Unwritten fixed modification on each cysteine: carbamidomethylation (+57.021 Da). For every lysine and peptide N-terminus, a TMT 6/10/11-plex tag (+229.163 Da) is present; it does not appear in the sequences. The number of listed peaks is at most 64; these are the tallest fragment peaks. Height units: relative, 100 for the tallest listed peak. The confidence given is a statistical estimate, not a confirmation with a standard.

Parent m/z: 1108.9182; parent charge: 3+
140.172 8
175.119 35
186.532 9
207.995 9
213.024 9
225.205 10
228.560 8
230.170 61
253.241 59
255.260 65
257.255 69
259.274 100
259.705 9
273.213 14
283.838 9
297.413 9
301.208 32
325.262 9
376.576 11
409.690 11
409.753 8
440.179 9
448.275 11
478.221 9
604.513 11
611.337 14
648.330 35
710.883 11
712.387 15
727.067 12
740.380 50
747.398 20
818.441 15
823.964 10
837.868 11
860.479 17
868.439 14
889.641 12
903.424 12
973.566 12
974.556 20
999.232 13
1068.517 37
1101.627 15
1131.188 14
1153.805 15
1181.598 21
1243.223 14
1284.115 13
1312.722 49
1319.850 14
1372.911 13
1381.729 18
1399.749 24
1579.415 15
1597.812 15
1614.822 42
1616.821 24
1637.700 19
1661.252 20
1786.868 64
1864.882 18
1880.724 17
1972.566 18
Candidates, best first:
#1 AFYEQAEIKGDNTSPNQLLVAVTSDR (confidence 0.99)
PTMs: only the fixed ones
Molecular formula: C140[13C]8H236N36[15N]2O48
Calculated monoisotopic mass: 3323.7403 Da
Precursor mass error: -2.3 ppm
Share of listed intensity explained: 38%
Cleavages seen: 16 of 25
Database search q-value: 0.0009
Measured neutral mass: 3323.733 Da
Order not shown by the fragments: A6-E7, K9-T13, P15-N16, A21-V22, T23-D25
Ions assigned: 175.119 = y1 | 230.170 = tag ion | 273.213 = a1 | 301.208 = b1 | 440.179 = internal FYE | 448.275 = b2 | 478.221 = y4 | 611.337 = b3 | 648.330 = y6 | 712.387 = a4 | 740.380 = b4 | 747.398 = y7 | 860.479 = y8 | 868.439 = b5 | 973.566 = y9 | 1068.517 = b7 | 1101.627 = y10 | 1181.598 = b8 | 1312.722 = y12 | 1381.729 = y13-H2O | 1399.749 = y13 | 1597.812 = y15-NH3

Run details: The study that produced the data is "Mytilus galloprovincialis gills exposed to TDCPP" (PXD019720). Source organism: Mytilus galloprovincialis. The sample: run type: fraction series; material: gills; mixed conditions: control, solvent control (acetone) and TDCPP 10 µg/L at 7 and 28 days; extract: high pH reversed-phase peptide fraction; fraction: fraction 5. Proteins were cut into peptides with trypsin. Recorded on LTQ Orbitrap Elite.